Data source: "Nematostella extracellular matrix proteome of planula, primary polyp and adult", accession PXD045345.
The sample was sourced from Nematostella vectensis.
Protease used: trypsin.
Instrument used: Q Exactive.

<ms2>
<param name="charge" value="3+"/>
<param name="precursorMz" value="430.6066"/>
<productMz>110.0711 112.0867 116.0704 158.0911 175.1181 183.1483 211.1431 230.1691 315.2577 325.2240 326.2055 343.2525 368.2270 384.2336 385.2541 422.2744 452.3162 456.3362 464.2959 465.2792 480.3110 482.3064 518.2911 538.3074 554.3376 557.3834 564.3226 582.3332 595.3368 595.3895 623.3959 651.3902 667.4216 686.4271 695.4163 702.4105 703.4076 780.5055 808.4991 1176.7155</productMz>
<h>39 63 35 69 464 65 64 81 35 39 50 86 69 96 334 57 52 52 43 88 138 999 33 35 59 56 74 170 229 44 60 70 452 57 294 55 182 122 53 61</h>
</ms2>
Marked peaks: y1 +R at 175.1181, y3 +PL at 385.2541, y4 +P at 482.3064, y5 +L at 595.3895, y10 at 1176.7155, b3 +INR at 384.2336, b5 +PT at 582.3332, b6 +L at 695.4163, b7 +L at 808.4991, y1-NH3 at 158.0911, y3-NH3 at 368.2270, y4-H2O at 464.2959, y4-NH3 at 465.2792, b5-H2O at 564.3226, a5 at 554.3376, a6 at 667.4216, a7 at 780.5055, internal LP-CO at 183.1483, internal LP at 211.1431, R-NH3 immonium at 112.0867
Suggested sequence: INRPTLLPPLR (confidence 0.99)
Calculated monoisotopic mass: 1288.7979 Da; Share of listed intensity explained: 72%; Bonds covered: 7 of 10; Organism: Nematostella vectensis; Stretches of unproven order: N2-R3, P4-T5, P9-L10